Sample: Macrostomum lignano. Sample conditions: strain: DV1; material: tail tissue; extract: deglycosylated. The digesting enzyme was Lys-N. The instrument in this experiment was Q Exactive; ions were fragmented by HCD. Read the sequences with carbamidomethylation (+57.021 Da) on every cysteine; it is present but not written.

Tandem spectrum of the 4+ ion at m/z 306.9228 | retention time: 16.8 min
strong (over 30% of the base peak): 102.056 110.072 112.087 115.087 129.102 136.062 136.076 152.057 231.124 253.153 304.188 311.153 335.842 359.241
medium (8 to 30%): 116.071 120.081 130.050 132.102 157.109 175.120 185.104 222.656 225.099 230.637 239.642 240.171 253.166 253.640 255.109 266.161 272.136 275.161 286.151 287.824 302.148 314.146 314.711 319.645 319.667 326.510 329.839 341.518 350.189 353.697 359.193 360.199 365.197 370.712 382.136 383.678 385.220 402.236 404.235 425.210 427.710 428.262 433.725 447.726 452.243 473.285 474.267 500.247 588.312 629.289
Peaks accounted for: 132.102: y1 +I, 359.241: y3 +RA, 474.267: y4 +D, 129.102: b2^2+ +KK, 319.667: b5^2+ +HED, 433.725: b7^2+ +LD, 341.518: b8^3+ +R, 365.197: b9^3+ +A, 240.171: b2-NH3, 253.640: b4-NH3^2+, 311.153: b5-NH3^2+, 425.210: b7-NH3^2+, 382.136: int. HED, 385.220: int. LDR, 500.247: int. DLDR, 102.056: immonium E, 110.072: immonium H, 112.087: immonium R-NH3
Proposed peptide: KKHEDLDRAI, confident
Molecular formula: C52H89N17O17 | Precursor error: -0.1 ppm | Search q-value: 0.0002 | Neutral mass: 1223.662 Da